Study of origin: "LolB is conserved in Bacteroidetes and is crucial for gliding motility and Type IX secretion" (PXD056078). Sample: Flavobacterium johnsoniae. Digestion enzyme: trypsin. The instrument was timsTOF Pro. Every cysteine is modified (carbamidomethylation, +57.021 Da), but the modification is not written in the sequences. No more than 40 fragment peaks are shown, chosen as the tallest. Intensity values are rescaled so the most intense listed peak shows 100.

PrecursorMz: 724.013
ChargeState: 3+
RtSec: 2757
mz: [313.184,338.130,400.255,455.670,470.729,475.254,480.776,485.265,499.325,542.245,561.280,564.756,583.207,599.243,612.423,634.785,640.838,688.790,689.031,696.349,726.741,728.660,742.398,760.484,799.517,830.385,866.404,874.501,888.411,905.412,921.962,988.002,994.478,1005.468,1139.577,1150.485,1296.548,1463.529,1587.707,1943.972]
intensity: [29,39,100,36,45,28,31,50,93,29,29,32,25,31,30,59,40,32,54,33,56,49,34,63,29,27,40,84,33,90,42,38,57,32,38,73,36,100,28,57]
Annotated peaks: y4+ (400.255) | y5+ (499.325) | y8+ (874.501) | b8+ (905.412) | b11+ (1296.548) | internal-DFIV (475.254)
Shortlist:
1. VAHPYSSYEDFDFIVPVGK | 60%
2. something unlisted | 40%